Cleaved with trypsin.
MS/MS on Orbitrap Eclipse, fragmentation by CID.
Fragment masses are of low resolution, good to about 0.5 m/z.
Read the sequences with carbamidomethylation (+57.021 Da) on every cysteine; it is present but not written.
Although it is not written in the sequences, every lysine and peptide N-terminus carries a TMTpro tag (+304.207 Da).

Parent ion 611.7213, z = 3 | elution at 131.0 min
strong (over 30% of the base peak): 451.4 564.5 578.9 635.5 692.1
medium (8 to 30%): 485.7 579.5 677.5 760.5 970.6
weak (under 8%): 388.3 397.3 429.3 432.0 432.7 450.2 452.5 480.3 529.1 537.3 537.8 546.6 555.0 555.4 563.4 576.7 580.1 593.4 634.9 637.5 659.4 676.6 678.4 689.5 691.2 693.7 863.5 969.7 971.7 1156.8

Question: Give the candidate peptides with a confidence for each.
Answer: {"LVDGAPLWLLK": 0.99}

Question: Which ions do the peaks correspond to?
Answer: 635.5 (b9^2); 692.1 (b10^2); 451.4 (y1); 578.9 (b8^2); 564.5 (y2); 970.6 (b7); 760.5 (b5); 677.5 (y3); 485.7 (b7^2); 537.3 (y6^2); 863.5 (y4); 429.3 (b6^2); 452.5 (y1 iso1); 971.7 (b7 iso1); 689.5 (b4); 1156.8 (b8); 678.4 (y3 iso1)

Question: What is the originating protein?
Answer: F-box only protein 2 (Fbxo2, Q80UW2), residues 85 to 95.

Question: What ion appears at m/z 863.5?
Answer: m/z 863.5 = y4; the last 4 residues (WLLK), charge 1+.